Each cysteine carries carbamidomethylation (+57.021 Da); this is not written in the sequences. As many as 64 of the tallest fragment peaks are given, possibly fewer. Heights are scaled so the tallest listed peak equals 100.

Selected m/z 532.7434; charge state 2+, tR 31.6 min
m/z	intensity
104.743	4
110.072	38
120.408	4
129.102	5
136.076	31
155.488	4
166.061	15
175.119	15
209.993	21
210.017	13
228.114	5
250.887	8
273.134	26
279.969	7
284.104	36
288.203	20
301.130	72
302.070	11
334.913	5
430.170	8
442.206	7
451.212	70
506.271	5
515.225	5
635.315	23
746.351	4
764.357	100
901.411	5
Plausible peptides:
1) YHEEW[Dioxidation]IR: 90%
PTMs: dioxidation on W5 | Molecular formula: C48H65N13O15 | Mass error: -0.1 ppm | Matched intensity: 75% | Residues the ladder does not order: none
Identified fragments:
m/z 175.12: y1 +R
m/z 288.20: y2 +I
m/z 506.27: y3 +W[Dioxidation]
m/z 635.32: y4 +E
m/z 764.36: y5 +E
m/z 901.41: y6 +H
m/z 451.21: y6^2
m/z 301.13: b2 +YH
m/z 430.17: b3 +E
m/z 746.35: y5-H2O
m/z 442.21: y6-H2O^2
m/z 273.13: a2
m/z 110.07: imm. H
m/z 136.08: imm. Y

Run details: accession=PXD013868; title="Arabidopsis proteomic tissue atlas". This one is from Arabidopsis thaliana. The sample: strain: Columbia-0; genotype: wild type. For digestion, trypsin was used. Mass spectrometer Q Exactive HF, fragmentation HCD.